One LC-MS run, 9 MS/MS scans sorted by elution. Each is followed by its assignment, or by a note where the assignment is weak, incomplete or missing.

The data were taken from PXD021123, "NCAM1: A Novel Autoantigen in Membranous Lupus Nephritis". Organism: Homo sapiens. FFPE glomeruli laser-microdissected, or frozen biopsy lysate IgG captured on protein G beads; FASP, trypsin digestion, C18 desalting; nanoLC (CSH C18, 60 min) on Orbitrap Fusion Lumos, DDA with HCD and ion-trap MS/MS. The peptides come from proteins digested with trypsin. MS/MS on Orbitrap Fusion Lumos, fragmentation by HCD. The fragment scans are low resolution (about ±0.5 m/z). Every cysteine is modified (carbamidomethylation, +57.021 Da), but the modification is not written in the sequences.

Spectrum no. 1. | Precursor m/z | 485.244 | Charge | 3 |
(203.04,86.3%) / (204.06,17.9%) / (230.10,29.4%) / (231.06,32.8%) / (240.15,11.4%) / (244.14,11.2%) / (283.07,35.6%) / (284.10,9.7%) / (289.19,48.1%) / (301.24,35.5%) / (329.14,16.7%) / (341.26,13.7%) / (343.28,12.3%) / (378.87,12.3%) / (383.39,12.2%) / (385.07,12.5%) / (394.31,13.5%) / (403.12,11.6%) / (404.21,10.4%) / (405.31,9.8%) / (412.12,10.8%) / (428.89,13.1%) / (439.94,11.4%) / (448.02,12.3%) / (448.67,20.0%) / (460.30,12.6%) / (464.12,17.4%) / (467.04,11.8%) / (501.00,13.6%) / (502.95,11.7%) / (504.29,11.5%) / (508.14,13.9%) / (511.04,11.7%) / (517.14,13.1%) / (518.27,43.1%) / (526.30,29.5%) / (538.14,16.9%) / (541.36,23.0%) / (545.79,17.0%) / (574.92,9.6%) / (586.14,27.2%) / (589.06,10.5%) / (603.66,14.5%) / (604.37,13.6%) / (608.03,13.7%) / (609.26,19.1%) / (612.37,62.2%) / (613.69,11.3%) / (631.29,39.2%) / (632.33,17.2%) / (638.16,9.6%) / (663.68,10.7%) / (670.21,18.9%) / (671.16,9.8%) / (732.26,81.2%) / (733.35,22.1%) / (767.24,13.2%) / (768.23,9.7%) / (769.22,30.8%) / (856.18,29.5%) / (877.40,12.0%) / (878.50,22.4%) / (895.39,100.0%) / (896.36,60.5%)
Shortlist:
#1 TEGDGVYTLNDK[Methyl]K, 0.75
#2 TEGDGVYTLNDKK[Methyl], 0.05
#3 TEGDGVYTLND[Methyl]KK, 0.05
Localization is not certain.
Peak annotations (best match):
  203.04 a2
  231.06 b2
  289.19 y2
  385.07 b4-H2O
  403.12 b4
  404.21 y3
  412.12 b8^2+
  448.67 y7^2+
  518.27 y4
  612.37 y11^2+
  631.29 y5
  632.33 y5 isotope
  732.26 y6
  733.35 y6 isotope
  895.39 y7
  896.36 y7 isotope

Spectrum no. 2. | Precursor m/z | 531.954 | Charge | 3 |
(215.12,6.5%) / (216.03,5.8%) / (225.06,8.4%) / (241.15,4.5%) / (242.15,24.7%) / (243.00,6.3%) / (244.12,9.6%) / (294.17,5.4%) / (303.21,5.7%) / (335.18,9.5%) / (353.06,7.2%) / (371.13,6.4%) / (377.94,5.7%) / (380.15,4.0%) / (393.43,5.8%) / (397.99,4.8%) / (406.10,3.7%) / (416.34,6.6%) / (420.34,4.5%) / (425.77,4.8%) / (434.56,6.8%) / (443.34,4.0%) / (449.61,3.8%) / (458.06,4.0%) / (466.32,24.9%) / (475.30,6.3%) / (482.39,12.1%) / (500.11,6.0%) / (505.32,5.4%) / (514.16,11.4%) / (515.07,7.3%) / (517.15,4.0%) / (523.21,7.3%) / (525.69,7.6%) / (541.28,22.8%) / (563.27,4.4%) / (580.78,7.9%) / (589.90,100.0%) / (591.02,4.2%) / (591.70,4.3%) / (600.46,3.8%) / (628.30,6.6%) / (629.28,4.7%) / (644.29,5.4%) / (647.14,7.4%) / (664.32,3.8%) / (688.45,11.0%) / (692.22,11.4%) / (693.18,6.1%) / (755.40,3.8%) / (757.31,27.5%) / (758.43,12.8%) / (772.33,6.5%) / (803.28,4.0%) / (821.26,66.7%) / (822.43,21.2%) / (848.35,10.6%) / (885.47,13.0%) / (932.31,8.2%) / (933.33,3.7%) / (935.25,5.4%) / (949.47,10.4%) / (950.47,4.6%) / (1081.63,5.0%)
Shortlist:
#1 EATNPPVIQEEK[Methyl]PK, 0.60
#2 EATNPPVIQEE[Methyl]KPK, 0.20
#3 EATNPPVIQE[Methyl]EKPK, 0.05
#4 anything else, 0.15
Localization is not certain.
Peak annotations (best match):
  244.12 y2
  416.34 b4
  443.34 y7^2+
  541.28 y9^2+
  589.90 y10^2+
  644.29 y5
  688.45 y12-H2O^2+
  755.40 y6-NH3
  772.33 y6
  885.47 y7
  1081.63 y9

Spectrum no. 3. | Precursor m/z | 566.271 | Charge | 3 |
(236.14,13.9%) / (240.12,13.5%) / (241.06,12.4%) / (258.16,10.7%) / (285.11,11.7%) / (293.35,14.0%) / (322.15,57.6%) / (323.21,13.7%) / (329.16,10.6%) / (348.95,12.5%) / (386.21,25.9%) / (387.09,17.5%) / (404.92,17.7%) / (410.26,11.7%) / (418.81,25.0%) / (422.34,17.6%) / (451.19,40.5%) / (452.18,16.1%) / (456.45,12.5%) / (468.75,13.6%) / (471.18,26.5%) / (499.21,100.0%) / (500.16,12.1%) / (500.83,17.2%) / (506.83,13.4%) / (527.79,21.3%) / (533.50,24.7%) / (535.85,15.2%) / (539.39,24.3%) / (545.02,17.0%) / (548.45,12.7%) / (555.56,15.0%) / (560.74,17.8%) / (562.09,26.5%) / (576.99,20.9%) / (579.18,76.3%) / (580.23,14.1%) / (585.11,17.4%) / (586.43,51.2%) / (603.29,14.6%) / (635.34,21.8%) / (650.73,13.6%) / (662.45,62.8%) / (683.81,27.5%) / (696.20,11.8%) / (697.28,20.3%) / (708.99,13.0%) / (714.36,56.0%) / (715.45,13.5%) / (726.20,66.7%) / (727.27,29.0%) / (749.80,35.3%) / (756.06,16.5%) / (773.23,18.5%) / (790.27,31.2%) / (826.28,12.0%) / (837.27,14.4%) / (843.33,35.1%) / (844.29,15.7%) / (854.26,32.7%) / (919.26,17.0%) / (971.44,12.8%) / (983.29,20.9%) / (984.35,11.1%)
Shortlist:
#1 DAK[Methyl]GISQEQM[Oxidation]QEFR, 0.80
#2 D[Methyl]AKGISQEQM[Oxidation]QEFR, 0.05
Localization is not certain.
Peak annotations (best match):
  322.15 y2
  329.16 b3
  386.21 b4
  422.34 b8^2+
  451.19 y3
  452.18 y3 isotope
  471.18 a5
  499.21 b5
  500.16 b5 isotope
  579.18 y4
  580.23 y4 isotope
  714.36 b7
  715.45 b7 isotope
  726.20 y5
  727.27 y5 isotope
  756.06 y12^2+
  837.27 y6-NH3
  843.33 b8
  844.29 b8 isotope
  854.26 y6
  971.44 b9
  983.29 y7
  984.35 y7 isotope

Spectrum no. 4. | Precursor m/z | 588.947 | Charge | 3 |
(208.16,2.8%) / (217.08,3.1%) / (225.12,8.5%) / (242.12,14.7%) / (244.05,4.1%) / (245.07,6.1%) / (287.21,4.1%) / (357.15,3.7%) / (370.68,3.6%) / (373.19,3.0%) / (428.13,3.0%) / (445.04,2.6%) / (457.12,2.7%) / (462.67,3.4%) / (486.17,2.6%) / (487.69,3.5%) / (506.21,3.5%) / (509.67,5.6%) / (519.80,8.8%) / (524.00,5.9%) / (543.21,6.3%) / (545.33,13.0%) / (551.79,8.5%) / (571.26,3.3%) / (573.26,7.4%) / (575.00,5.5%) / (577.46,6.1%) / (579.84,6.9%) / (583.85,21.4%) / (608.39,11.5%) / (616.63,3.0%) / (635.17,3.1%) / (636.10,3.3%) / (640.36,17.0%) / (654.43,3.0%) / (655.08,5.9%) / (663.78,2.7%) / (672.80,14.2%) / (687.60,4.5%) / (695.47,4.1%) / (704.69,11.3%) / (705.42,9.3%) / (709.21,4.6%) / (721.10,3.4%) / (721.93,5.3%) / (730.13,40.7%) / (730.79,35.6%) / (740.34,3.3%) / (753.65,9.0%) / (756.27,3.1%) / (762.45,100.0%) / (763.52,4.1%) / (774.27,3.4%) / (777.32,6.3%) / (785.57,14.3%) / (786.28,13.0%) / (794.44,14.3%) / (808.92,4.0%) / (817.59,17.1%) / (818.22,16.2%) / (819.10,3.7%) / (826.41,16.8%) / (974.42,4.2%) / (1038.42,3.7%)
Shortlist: none found

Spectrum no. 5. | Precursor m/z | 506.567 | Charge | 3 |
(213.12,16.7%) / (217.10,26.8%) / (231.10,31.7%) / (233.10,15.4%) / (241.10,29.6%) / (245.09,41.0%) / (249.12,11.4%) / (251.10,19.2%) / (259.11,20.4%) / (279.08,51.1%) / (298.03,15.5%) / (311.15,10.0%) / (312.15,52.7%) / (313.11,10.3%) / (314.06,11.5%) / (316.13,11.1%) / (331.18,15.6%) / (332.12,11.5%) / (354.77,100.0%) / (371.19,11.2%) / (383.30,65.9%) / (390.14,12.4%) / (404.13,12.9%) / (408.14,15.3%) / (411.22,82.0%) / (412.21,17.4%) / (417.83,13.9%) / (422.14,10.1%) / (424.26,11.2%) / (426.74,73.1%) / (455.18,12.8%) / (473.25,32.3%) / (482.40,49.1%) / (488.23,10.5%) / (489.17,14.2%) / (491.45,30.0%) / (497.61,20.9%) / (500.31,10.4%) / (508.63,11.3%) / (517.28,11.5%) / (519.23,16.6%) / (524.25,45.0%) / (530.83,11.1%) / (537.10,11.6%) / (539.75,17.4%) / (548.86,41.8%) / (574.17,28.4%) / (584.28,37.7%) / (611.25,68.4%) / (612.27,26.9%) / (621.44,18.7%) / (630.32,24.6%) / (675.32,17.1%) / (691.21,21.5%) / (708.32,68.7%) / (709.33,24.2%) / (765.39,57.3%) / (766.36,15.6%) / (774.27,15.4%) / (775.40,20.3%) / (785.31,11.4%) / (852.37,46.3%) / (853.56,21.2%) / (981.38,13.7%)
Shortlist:
#1 Q[Deamidated]EYDESGPSIVHR, 0.90
Peak annotations:
  231.10 a2
  259.11 b2
  312.15 y2
  354.77 y6^2+
  383.30 y7^2+
  411.22 y3
  412.21 y3 isotope
  422.14 b3
  426.74 y8^2+
  491.45 y9^2+
  497.61 b9^2+
  524.25 y4
  537.10 b4
  548.86 y10^2+
  611.25 y5
  612.27 y5 isotope
  630.32 y11^2+
  708.32 y6
  709.33 y6 isotope
  765.39 y7
  766.36 y7 isotope
  852.37 y8
  853.56 y8 isotope
  981.38 y9

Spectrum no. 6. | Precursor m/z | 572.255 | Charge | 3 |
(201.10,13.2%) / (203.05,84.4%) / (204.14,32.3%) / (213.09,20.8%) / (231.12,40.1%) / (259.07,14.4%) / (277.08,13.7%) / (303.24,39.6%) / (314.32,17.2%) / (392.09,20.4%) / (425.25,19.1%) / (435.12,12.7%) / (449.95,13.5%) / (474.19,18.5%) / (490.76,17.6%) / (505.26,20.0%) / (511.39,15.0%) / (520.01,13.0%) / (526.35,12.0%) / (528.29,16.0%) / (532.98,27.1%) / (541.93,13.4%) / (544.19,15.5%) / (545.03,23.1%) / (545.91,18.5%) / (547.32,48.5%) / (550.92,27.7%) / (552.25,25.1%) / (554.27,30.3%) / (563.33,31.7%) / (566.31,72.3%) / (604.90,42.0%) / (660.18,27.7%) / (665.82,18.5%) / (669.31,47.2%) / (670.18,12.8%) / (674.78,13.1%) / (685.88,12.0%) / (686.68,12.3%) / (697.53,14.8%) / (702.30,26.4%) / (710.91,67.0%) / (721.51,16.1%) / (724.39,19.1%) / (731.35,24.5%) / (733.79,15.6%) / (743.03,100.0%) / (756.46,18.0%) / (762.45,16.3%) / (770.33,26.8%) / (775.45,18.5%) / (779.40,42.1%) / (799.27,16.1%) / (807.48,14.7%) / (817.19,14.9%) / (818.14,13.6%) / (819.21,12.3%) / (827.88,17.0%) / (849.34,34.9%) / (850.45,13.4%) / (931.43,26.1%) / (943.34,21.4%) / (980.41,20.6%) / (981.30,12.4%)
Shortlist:
#1 TEM[Oxidation]EDLMSSK[Methyl]DDVGK, 0.70
#2 TEM[Oxidation]EDLMSSKD[Methyl]DVGK, 0.05
#3 TEM[Oxidation]EDLMSSKDD[Methyl]VGK, 0.05
#4 anything else, 0.20
Localization is not certain.
Peak annotations (best match):
  203.05 a2
  204.14 y2
  213.09 b2-H2O
  231.12 b2
  303.24 y3
  425.25 y8^2+
  490.76 y9^2+
  547.32 y10^2+
  566.31 prec-H2O^3+
  604.90 y11^2+
  669.31 y12^2+
  743.03 y13^2+
  756.46 b13^2+
  762.45 y7
  807.48 y14^2+
  849.34 y8
  850.45 y8 isotope
  980.41 y9
  981.30 y9 isotope

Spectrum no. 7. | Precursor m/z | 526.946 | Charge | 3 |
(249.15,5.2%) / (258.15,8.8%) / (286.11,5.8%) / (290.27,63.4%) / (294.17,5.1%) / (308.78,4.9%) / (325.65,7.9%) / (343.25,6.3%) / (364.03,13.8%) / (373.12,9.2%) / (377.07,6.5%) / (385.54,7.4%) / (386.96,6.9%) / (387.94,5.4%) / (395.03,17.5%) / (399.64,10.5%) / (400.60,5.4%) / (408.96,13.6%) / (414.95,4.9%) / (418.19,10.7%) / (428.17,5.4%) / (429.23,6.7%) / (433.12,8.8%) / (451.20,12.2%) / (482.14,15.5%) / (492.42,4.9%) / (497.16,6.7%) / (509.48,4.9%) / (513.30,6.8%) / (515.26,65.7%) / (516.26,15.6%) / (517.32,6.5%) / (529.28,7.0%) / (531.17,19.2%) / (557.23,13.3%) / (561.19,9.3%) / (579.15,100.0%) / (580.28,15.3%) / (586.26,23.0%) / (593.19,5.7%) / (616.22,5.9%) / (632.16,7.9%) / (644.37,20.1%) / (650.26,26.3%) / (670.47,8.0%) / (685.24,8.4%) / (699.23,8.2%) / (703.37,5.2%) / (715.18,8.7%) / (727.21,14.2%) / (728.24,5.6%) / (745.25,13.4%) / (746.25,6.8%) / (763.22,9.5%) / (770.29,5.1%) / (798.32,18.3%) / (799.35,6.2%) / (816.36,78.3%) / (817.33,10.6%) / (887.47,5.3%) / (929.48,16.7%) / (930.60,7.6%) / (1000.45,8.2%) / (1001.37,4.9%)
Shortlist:
#1 MQK[Methyl]EITALAPSTM[Oxidation]K, 0.60
#2 MQKE[Methyl]ITALAPSTM[Oxidation]K, 0.25
Localization is not certain.
Peak annotations (best match):
  290.27 y5^2+
  294.17 y2
  325.65 y6^2+
  373.12 b6^2+ or y7-H2O^2+
  377.07 y3-H2O
  395.03 y3
  399.64 b7-H2O^2+
  408.96 b7^2+ or y8-H2O^2+
  418.19 y8^2+
  482.14 y4
  531.17 b4
  561.19 y5-H2O
  579.15 y5
  580.28 y5 isotope
  632.16 y6-H2O
  644.37 b5
  650.26 y6
  727.21 b6-H2O
  745.25 b6
  746.25 b6 isotope
  763.22 y7
  798.32 b7-H2O
  816.36 b7
  817.33 b7 isotope
  929.48 b8
  930.60 b8 isotope
  1000.45 b9
  1001.37 b9 isotope

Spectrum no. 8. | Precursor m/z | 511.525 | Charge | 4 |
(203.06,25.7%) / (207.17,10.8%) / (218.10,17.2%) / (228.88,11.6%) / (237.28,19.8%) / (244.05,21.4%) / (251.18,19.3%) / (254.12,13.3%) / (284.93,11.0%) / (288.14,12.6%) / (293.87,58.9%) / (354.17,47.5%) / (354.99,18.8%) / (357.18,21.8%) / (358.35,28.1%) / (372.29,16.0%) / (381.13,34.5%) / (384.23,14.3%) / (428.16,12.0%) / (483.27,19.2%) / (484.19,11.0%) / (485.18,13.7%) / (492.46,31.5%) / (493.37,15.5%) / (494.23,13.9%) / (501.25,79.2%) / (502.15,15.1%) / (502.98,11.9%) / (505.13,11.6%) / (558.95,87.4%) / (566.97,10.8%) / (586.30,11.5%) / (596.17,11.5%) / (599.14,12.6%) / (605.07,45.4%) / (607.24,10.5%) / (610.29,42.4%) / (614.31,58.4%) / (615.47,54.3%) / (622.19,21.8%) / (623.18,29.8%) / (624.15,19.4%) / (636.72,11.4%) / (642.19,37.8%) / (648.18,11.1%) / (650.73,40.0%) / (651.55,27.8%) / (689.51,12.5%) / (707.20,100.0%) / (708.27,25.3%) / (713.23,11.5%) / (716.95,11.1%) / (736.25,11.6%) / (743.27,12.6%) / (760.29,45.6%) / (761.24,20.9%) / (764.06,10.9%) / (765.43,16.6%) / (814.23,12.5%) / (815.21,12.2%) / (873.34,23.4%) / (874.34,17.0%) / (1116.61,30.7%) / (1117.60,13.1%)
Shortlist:
#1 TEK[Methyl]QLEAIDQLHLEYAK, 0.65
#2 TE[Methyl]KQLEAIDQLHLEYAK, 0.20
Localization is not certain.
Peak annotations (best match):
  203.06 a2
  218.10 y2
  251.18 b4^2+
  372.29 b6^2+
  381.13 y3
  501.25 b4 or y8^2+
  558.95 y9^2+
  586.30 a5 or b10^2+
  605.07 y15^3+
  614.31 b5
  623.18 y5
  642.19 b11^2+
  650.73 y11^2+
  743.27 b6 or y6-NH3
  760.29 y6
  761.24 y6 isotope
  873.34 y7
  874.34 y7 isotope
  1116.61 y9
  1117.60 y9 isotope

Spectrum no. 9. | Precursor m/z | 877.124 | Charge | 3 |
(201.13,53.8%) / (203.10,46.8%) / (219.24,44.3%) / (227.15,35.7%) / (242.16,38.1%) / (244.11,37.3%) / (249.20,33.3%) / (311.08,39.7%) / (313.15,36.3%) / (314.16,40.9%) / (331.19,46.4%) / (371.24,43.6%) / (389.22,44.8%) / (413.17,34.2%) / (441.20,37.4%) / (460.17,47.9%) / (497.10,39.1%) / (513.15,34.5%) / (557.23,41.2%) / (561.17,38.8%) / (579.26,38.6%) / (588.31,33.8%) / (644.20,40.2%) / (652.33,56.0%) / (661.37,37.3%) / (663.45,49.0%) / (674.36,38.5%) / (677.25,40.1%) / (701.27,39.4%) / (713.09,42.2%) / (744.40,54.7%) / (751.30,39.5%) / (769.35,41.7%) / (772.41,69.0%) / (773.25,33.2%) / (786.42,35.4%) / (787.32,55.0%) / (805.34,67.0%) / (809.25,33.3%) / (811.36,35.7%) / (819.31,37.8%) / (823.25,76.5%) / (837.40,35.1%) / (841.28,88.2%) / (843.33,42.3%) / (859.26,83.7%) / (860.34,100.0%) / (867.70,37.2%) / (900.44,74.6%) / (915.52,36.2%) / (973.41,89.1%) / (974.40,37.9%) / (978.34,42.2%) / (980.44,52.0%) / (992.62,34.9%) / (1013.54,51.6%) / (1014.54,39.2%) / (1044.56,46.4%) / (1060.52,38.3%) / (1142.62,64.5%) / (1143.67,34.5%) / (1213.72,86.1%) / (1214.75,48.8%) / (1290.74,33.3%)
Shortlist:
#1 K[Methyl]LEGDSTDLSDQIAELQAQIAELK, 0.55
#2 KLE[Methyl]GDSTDLSDQIAELQAQIAELK, 0.20
#3 KLEGD[Methyl]STDLSDQIAELQAQIAELK, 0.15
#4 anything else, 0.10
Localization is not certain.
Peak annotations (best match):
  242.16 y2-H2O
  389.22 y3
  460.17 y4
  557.23 b5
  588.31 b11^2+
  644.20 b6
  652.33 b12^2+
  701.27 y6
  744.40 b14^2+
  772.41 y7
  773.25 y7 isotope
  860.34 b8
  900.44 y8
  973.41 b9
  974.40 b9 isotope
  1013.54 y9
  1014.54 y9 isotope
  1060.52 b10
  1142.62 y10
  1143.67 y10 isotope
  1213.72 y11
  1214.75 y11 isotope